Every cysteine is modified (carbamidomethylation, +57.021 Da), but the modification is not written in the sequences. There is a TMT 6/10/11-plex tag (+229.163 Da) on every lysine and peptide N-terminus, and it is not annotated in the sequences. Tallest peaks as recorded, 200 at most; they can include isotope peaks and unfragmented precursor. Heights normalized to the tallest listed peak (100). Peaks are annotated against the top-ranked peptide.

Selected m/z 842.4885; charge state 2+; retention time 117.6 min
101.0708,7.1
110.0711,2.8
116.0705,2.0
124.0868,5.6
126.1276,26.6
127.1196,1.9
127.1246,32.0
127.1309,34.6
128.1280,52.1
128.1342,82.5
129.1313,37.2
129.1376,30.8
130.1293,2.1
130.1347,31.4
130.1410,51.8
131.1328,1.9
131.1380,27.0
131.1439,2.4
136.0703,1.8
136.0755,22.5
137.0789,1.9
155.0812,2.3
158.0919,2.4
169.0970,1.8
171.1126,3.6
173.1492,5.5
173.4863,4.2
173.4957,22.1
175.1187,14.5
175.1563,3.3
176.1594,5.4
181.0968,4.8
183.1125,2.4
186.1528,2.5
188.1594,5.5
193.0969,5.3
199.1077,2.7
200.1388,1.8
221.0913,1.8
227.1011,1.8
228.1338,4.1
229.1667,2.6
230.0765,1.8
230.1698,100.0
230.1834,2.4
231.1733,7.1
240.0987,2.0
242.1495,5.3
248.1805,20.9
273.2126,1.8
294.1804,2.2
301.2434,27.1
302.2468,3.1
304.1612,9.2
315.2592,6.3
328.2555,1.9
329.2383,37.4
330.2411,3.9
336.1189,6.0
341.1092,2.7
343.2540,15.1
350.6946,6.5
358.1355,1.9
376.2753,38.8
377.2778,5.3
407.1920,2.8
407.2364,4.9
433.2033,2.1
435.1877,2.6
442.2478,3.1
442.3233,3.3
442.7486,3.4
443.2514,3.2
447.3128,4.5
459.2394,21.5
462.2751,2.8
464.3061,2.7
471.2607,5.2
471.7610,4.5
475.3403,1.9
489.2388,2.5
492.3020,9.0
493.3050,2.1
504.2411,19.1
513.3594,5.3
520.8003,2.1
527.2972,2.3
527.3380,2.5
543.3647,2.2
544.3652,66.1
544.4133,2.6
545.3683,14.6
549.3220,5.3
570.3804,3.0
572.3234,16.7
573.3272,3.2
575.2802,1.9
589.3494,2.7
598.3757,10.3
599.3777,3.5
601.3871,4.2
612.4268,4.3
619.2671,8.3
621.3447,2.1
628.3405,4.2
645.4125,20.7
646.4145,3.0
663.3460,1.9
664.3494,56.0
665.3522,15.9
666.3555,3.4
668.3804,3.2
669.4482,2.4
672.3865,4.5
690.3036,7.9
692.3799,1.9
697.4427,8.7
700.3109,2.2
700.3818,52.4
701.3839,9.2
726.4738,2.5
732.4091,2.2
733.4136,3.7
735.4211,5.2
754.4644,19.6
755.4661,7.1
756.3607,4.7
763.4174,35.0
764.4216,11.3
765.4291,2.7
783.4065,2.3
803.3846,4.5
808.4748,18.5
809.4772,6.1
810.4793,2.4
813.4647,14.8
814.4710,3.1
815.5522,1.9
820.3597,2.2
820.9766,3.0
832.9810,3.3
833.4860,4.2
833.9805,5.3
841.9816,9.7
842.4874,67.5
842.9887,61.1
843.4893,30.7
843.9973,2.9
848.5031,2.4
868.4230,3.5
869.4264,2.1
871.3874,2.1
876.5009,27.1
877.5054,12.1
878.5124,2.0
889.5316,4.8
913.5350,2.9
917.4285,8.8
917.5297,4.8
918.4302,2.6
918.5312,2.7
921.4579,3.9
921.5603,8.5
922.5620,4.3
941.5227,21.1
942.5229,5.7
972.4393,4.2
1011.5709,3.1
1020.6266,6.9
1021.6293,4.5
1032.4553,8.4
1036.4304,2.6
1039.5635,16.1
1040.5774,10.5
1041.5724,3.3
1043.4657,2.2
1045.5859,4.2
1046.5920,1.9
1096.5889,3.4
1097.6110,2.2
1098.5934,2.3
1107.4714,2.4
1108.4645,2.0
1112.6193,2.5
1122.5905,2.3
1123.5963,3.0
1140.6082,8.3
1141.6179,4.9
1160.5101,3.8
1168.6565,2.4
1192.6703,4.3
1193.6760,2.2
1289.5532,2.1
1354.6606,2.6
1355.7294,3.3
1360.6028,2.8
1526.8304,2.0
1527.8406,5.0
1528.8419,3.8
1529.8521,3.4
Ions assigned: whole tag at 230.1698; tag reporter at 128.1342; p 2+ at 842.4874; y3 at 544.3652; p 2+ isotope at 842.9887; b4 at 664.3494; tag reporter at 128.1280; tag reporter at 130.1410; y1 at 376.2753; b1 at 329.2383; tag reporter at 129.1313; b5 at 763.4174; tag reporter at 127.1309; tag reporter at 127.1246; tag reporter at 130.1347; tag reporter at 129.1376; p 2+ 2nd isotope at 843.4893; b6 at 876.5009; a1 at 301.2434; tag reporter at 131.1380; tag reporter at 126.1276; Y immonium at 136.0755; y4 at 645.4125; y5 at 808.4748; b7 at 1039.5635; b4 isotope at 665.3522; y3 isotope at 545.3683; b6 isotope at 877.5054; b5 isotope at 764.4216; b2 at 492.3020; y6 at 921.5603; b8 at 1140.6082; whole tag isotope at 231.1733; y7 at 1020.6266; y5 isotope at 809.4772; internal YGD at 336.1189; y1 isotope at 377.2778; p-NH3 2+ at 833.9805; b3 at 549.3220; internal YG-CO at 193.0969; a5 at 735.4211; b8 isotope at 1141.6179; internal TP-H2O at 181.0968; y2 at 447.3128; y7 isotope at 1021.6293; y9 at 1192.6703; y6 isotope at 922.5620; p-H2O 2+ at 833.4860; b1 isotope at 330.2411; internal TP-CO at 171.1126; b4 2nd isotope at 666.3555; y10 at 1355.7294; a7 at 1011.5709; a1 isotope at 302.2468; y4 isotope at 646.4145; p 2+ 3rd isotope at 843.9973; internal TP at 199.1077; b5 2nd isotope at 765.4291; a2 at 464.3061; internal YGDV at 435.1877; a8 at 1112.6193; y3-NH3 at 527.3380; tag reporter at 131.1439; a6 at 848.5031; y5 2nd isotope at 810.4793; y9 isotope at 1193.6760; b2 isotope at 493.3050; tag reporter at 130.1293; b6 2nd isotope at 878.5124; Y immonium isotope at 137.0789; tag reporter at 127.1196; tag reporter at 131.1328; internal YG at 221.0913; internal PA at 169.0970
Hits: {"VYGDVIYTPAK": "confident"}
PTMs: only the fixed ones
Calculated monoisotopic mass: 1682.9649 Da
Mass error: -1.5 ppm
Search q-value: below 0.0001
Measured neutral mass: 1682.962 Da
Likely also present: NDLQLQVQAEQDNLADAEER (3+), giving y1 at 175.1187; y2 at 304.1612; y3 at 433.2033; b2 at 459.2394; y4 at 504.2411; b3 at 572.3234; y5 at 619.2671; y6 at 690.3036; b4 at 700.3818; y7 at 803.3846; b5 at 813.4647; y8 at 917.4285; b6 at 941.5227; y9 at 1032.4553; y10 at 1160.5101; b8 at 1168.6565; y11 at 1289.5532; y12 at 1360.6028

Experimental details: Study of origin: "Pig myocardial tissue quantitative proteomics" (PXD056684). Sampled organism(s): Sus scrofa domesticus. The sample: strain: Large White; material: myocardial tissue. Enzymatic digestion was performed using trypsin. The peptide ions were fragmented by HCD; the mass spectrometer was Orbitrap Fusion.